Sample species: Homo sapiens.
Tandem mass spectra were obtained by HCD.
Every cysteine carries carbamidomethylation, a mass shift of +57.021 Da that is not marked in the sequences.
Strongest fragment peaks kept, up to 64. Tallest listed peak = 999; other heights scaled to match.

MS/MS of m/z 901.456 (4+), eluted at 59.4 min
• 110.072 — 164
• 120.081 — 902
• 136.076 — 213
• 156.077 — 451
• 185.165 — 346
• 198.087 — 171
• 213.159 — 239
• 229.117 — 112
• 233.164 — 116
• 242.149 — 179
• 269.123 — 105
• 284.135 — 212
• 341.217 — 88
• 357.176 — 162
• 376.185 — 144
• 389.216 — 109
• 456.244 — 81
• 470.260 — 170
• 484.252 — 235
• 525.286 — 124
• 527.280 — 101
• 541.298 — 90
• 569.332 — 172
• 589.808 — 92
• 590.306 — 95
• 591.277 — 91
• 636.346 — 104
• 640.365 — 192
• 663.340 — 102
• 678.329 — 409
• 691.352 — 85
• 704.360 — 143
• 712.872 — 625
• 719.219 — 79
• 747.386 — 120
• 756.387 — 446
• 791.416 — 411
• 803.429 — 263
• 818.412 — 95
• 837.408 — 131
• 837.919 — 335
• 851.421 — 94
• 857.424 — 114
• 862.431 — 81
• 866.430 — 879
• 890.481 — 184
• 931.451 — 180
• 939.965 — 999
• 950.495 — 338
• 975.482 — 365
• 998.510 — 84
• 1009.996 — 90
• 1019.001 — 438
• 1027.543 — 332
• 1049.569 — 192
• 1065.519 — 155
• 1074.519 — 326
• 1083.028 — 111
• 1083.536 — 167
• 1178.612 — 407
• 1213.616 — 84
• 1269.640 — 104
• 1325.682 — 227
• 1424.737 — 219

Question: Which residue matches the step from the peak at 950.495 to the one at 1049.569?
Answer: The two peaks differ by 99.074; this matches valine (V), residue mass 99.068.

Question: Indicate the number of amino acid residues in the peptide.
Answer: 34 residues long.

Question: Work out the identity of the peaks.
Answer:
156.077 y1 +H
284.135 y3 +GA
484.252 y5 +SL
678.329 y7 +GH
791.416 y8 +I
890.481 y9 +V
1027.543 y10 +H
1424.737 y14
712.872 y14++
756.387 y15++ +S
837.919 y16++ +Y
866.430 y17++ +G
939.965 y18++ +F
975.482 y19++ +A
1019.001 y20++ +S
1083.028 y21++ +Q
213.159 b2 +IV
341.217 b4 +GA
470.260 b5 +E
569.332 b6 +V
640.365 b7 +A
803.429 b8 +Y
950.495 b9 +F
1049.569 b10 +V
1178.612 b11 +E
1325.682 b12 +F
704.360 y14-NH3++
747.386 y15-H2O++
857.424 y17-H2O++
931.451 y18-NH3++
1009.996 y20-H2O++
1074.519 y21-NH3++
185.165 a2
229.117 int. EV
242.149 int. LQ
357.176 int. VGAE
376.185 int. FVE
389.216 int. FLQ
110.072 imm H
120.081 imm F
136.076 imm Y
1083.536 y21++ 13C

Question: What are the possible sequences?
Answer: {"IVGAEVAYFVEFLQSAFGYSPSNVHVIGHSLGAH": "firm, 99%"}

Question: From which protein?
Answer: Pancreatic triacylglycerol lipase (PNLIP, P16233), residues 140 to 173.

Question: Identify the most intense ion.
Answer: m/z: 939.965 | Ion: y18++ | Description: the last 18 residues (FGYSPSNVHVIGHSLGAH), charge 2+

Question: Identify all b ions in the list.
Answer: b2, b4, b5, b6, b7, b8, b9, b10, b11 and b12.

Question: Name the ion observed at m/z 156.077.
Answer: m/z 156.077 = y1; the last residue (H), charge 1+.